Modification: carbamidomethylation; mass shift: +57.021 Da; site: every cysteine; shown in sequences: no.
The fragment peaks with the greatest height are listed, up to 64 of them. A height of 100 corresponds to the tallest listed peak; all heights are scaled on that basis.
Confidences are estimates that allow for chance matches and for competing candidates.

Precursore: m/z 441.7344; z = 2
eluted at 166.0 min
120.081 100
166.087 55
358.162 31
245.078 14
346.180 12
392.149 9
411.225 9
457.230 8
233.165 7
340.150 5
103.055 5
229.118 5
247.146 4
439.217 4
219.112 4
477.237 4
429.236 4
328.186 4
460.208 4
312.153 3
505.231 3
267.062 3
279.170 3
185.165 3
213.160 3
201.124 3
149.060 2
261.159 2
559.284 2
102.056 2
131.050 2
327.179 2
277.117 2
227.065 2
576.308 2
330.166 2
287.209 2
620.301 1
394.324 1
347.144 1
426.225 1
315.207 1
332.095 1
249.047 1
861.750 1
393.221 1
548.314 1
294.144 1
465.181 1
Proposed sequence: EDLVFIF
Confidence: 98%
Modified residues: none; Theoretical neutral mass: 881.4535 Da; Share of listed intensity explained: 74%; Stretches of unproven order: E1-D2
Fragment matches: 120.081 is imm(F) | 166.087 is y1 | 358.162 is b3 | 245.078 is b2 | 457.230 is b4 | 340.150 is b3-H2O | 229.118 is int(DL) | 247.146 is int(VF) | 439.217 is b4-H2O | 429.236 is a4 | 328.186 is int(DLV) | 279.170 is y2 | 185.165 is int(LV-CO) | 213.160 is int(LV) | 201.124 is int(DL-CO) | 261.159 is y2-H2O | 102.056 is a1 | 227.065 is b2-H2O | 330.166 is a3

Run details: Species sampled: Homo sapiens. Sample conditions: material: saliva. Protease for the digest: trypsin. Mass spectrometer used: Q Exactive.